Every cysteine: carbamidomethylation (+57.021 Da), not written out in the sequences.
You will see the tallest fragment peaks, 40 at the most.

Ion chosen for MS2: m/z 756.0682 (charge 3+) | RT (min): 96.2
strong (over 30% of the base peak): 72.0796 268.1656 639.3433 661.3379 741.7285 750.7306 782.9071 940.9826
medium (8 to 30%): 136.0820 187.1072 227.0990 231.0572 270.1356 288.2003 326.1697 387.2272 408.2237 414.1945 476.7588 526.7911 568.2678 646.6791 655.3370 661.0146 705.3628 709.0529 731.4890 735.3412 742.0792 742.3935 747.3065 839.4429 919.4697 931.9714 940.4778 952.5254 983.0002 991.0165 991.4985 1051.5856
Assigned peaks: y2 at 288.20, y7 at 839.44, y8 at 952.53, y8++ at 476.76, y9 at 1051.59, y11++ at 639.34, y14++ at 782.91, y17++ at 940.48, y18++ at 991.02, b2 at 187.11, b4 at 387.23, y17-NH3++ at 931.97, b3-H2O at 268.17, b14-H2O++ at 705.36, internal PEV at 326.17, immonium V at 72.08, y17++ isotope at 940.98
Likeliest peptide: VSVTGSK(+43.01)GVMPEVIEAVHDLR (confidence 40%)
Measured neutral mass: 2265.183 Da

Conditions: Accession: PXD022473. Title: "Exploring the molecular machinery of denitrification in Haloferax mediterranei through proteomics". The biological source of the sample is Haloferax mediterranei ATCC 33500. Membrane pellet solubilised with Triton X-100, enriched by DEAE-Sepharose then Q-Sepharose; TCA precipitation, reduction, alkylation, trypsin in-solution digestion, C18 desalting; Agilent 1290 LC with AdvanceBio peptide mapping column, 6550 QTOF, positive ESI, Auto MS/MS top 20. Sample details: strain: R-4 (ATCC 33500); material: membrane fraction (detergent micelles); genotype: wild type; treatment: anaerobic with 50 mM nitrate (denitrifying); time: 6 days anaerobic incubation; medium: 20% salt water with 0.5% yeast extract; extract: Triton X-100 solubilised membrane proteins; method: reversed-phase peptide LC, positive ESI QTOF, Auto MS/MS. Digestion of the proteins employed trypsin. Fragmentation was carried out by CID.